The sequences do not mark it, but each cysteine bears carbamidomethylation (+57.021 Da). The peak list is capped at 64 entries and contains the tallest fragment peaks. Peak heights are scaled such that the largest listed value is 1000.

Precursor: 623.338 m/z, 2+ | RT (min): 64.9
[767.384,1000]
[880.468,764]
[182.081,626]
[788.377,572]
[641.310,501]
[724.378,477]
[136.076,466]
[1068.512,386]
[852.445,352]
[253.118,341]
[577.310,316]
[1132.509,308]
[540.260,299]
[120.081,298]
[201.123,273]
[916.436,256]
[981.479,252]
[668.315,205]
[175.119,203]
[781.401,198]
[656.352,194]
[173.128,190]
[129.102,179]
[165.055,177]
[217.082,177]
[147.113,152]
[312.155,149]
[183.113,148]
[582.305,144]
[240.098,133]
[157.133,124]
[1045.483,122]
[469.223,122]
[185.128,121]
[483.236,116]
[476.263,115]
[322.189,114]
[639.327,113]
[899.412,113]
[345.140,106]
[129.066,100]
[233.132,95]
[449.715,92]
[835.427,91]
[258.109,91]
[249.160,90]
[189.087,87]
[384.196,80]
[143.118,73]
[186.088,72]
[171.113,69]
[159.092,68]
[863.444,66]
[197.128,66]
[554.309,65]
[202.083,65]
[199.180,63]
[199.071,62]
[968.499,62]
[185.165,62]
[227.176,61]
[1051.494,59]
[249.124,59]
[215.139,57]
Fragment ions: y1 at 182.081, y2 at 253.118, b2 at 197.128, b6 at 582.305, b7 at 639.327, b8 at 767.384, b9 at 880.468, b9-NH3 at 863.444, a6 at 554.309, PAAGW internal at 483.236, PAAGWG internal at 540.260, imm Y at 136.076, imm W at 159.092
Rank 1: VPAAGWGQILAY, probability 99%
Chemical formula: C60H88N14O15; Monoisotopic mass: 1244.6554 Da; Intensity explained: 33%; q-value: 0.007; Observed mass: 1244.661 Da; Residues whose order the peaks leave open: V1-P2, A3-W6

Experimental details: Peptides were generated by digestion with trypsin. The experiment used Orbitrap Fusion Lumos as its mass spectrometer.